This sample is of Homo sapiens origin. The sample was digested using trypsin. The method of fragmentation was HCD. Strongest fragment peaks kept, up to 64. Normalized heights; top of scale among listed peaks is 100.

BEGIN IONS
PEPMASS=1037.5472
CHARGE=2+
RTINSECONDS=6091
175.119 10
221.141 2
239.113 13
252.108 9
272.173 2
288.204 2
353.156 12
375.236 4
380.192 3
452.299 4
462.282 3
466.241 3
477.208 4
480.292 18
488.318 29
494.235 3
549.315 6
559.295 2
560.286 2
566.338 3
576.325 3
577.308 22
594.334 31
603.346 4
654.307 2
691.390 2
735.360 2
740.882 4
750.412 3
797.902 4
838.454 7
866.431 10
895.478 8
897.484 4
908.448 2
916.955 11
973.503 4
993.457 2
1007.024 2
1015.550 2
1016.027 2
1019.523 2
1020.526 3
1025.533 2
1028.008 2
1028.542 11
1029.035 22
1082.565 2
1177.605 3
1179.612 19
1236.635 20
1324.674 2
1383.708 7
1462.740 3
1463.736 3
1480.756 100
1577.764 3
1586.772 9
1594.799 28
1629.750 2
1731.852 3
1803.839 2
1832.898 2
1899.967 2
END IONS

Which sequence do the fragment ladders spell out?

A precursor at m/z 1037.5472 with charge 2+ means a neutral mass of 2073.080 Da.

Starting from water plus a proton (19.018), the y series reads from the C-terminus:
y1 175.119: +156.101 = R
y2 288.204: +113.085 = L/I
y3 375.236: +87.032 = S
y4 488.318: +113.082 = L/I
y5 603.346: +115.028 = D
y6 750.412: +147.066 = F
y7 897.484: +147.072 = F
y8 1025.533: +128.049 = Q
y9 1082.565: +57.032 = G
y10 1179.612: +97.047 = P
y11 1236.635: +57.023 = G
y12 1383.708: +147.073 = F
y13 1480.756: +97.048 = P
y14 1594.799: +114.043 = N
y15 1731.852: +137.053 = H
y16 1832.898: +101.046 = T
Subtracting the last y ion from MH+: 241.19 = a gap consistent with K + L/I

The b-ion series, read from the N-terminus, with a start of 1.007 (one proton):
b ion 480.292: +479.285 = residues left unassigned
b ion 594.334: +114.042 = N
b ion 691.390: +97.056 = P
b ion 838.454: +147.064 = F
b ion 895.478: +57.024 = G
b ion 1177.605: +282.127 = residues left unassigned
b ion 1324.674: +147.069 = F
b ion 1586.772: +262.098 = a gap consistent with D + F, or M + M
b ion 1899.967: +313.195 = residues left unassigned
Beyond the last b ion, up to the whole peptide (MH+, less water): 156.11 = R

So far the sequence reads [241.19 Da]THNPFGPGQFFDLSLR, with masses in place of the unread parts. L stands for leucine or isoleucine, which have the same mass.

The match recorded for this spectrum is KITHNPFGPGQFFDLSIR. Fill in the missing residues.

KI accounts for the 241.19 gap (calc. 241.179).
The whole peptide comes to 2073.080 Da, against 2073.080 measured.

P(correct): 0.99
Interpreted peaks:
| m/z | ion |
|---|---|
| 175.119 | y(1) |
| 288.204 | y(2) |
| 375.236 | y(3) |
| 488.318 | y(4) |
| 603.346 | y(5) |
| 750.412 | y(6) |
| 897.484 | y(7) |
| 1025.533 | y(8) |
| 1082.565 | y(9) |
| 1179.612 | y(10) |
| 1236.635 | y(11) |
| 1383.708 | y(12) |
| 1480.756 | y(13) |
| 740.882 | y(13) 2+ |
| 1594.799 | y(14) |
| 797.902 | y(14) 2+ |
| 1731.852 | y(15) |
| 866.431 | y(15) 2+ |
| 1832.898 | y(16) |
| 916.955 | y(16) 2+ |
| 973.503 | y(17) 2+ |
| 480.292 | b(4) |
| 594.334 | b(5) |
| 691.390 | b(6) |
| 838.454 | b(7) |
| 895.478 | b(8) |
| 1177.605 | b(11) |
| 1324.674 | b(12) |
| 1586.772 | b(14) |
| 1899.967 | b(17) |
| 1462.740 | y(13)-H2O |
| 1463.736 | y(13)-NH3 |
| 1577.764 | y(14)-NH3 |
| 908.448 | y(16)-NH3 2+ |
| 462.282 | b(4)-H2O |
| 576.325 | b(5)-H2O |
| 577.308 | b(5)-NH3 |
| 452.299 | a(4) |
| 566.338 | a(5) |
| 1028.542 | prec-H2O 2+ |
| 1029.035 | prec-NH3 2+ |
| 239.113 | internal TH |
| 252.108 | internal HN |
| 353.156 | internal THN |
| 466.241 | internal ITHN |